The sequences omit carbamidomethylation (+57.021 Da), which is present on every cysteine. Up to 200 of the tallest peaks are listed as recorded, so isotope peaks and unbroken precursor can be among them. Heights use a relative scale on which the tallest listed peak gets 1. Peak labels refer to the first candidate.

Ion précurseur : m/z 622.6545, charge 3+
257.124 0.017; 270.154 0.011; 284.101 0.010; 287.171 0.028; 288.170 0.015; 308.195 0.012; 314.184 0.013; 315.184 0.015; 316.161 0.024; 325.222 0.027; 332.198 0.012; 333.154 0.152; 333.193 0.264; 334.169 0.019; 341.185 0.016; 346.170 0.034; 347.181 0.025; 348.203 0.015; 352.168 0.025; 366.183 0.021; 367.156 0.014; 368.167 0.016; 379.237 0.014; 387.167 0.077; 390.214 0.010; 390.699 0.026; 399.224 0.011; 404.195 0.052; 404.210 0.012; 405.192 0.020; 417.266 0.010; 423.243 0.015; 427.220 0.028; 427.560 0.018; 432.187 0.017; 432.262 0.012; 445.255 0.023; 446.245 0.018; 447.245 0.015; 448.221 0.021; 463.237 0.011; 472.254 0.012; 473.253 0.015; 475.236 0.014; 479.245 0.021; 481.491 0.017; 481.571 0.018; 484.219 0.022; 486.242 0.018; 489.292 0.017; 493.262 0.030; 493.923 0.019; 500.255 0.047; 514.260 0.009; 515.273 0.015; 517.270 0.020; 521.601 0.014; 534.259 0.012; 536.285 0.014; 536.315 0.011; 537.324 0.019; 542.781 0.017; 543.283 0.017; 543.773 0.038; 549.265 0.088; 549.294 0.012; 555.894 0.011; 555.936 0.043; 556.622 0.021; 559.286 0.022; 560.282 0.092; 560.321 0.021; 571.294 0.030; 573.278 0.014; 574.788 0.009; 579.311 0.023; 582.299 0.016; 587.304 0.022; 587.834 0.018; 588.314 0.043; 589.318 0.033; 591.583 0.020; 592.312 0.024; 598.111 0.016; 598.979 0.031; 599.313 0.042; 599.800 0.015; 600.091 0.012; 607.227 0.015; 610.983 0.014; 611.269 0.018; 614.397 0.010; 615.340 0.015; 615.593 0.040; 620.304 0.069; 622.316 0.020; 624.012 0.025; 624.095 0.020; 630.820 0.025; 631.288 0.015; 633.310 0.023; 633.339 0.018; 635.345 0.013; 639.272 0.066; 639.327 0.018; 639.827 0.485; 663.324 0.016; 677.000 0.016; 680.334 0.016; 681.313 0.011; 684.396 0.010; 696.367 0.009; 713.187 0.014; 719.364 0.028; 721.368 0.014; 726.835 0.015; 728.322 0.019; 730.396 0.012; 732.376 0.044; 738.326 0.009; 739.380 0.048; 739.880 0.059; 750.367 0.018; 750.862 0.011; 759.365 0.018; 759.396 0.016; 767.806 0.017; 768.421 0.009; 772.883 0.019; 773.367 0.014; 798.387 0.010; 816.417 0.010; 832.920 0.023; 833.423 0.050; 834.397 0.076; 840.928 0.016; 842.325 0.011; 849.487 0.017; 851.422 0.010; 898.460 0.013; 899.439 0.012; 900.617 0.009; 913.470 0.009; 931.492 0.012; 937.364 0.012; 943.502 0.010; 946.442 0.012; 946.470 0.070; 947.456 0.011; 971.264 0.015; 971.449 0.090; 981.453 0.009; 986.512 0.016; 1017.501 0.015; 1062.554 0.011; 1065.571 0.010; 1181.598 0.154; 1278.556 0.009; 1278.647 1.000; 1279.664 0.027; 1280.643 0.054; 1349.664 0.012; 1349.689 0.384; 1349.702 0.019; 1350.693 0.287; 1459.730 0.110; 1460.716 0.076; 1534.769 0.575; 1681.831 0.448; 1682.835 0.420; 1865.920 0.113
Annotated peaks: 333.193 -> y2; 448.221 -> y3; 549.265 -> y4; 620.304 -> y5; 719.364 -> y6; 834.397 -> y7; 971.449 -> y8; 542.781 -> y9^2; 1181.598 -> y10; 1278.647 -> y11; 639.827 -> y11^2; 1349.689 -> y12; 739.380 -> y13^2; 1534.769 -> y14; 1681.831 -> y15; 598.979 -> y16^3; 332.198 -> b3; 517.270 -> b5; 588.314 -> b6; 315.184 -> y2-H2O; 316.161 -> y2-NH3; 534.259 -> y9-NH3^2; 582.299 -> y10-H2O^2; 630.820 -> y11-H2O^2; 1459.730 -> y13-H2O; 759.365 -> y14-NH3^2; 832.920 -> y15-NH3^2; 314.184 -> b3-H2O; 500.255 -> b5-NH3; 571.294 -> b6-NH3; 851.422 -> b16-H2O^2; 560.321 -> a6; 257.124 -> internal GQA; 308.195 -> internal PPI; 333.154 -> internal FGQ; 348.203 -> internal PIH; 379.237 -> internal APPI; 404.195 -> internal FGQA; 445.255 -> internal PPIH; 560.282 -> internal PPIHD; 633.339 -> internal PIHDVA; 543.283 -> y9^2 M+1; 589.318 -> b6 M+1; 599.313 -> y16^3 M+1; 739.880 -> y13^2 M+1; 1350.693 -> y12 M+1; 1682.835 -> y15 M+1
Ranked matches:
#1 ALFGQAPPIHDVATDWK [firm]
Mods: none; Elemental formula: C87H128N22O24; Calculated mass: 1864.9472 Da; Precursor mass error: -3.0 ppm; Share of listed intensity explained: 69%; Cleavages seen: 15 of 16; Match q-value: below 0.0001; Protein: 3-methylmercaptopropionyl-CoA ligase (CCNA_00970, A0A0H3C895); Precursor neutral mass: 1864.942 Da

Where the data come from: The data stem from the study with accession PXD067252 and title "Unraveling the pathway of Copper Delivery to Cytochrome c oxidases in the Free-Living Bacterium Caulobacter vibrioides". Sample species: Caulobacter vibrioides NA1000. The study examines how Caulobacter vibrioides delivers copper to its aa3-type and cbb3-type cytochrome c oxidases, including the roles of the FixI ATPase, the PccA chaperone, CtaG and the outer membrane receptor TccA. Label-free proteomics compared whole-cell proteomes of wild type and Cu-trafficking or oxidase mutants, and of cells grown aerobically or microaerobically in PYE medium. Sample details: strain: NA1000; material: whole cells. Cleaved with trypsin. Run on timsTOF Pro.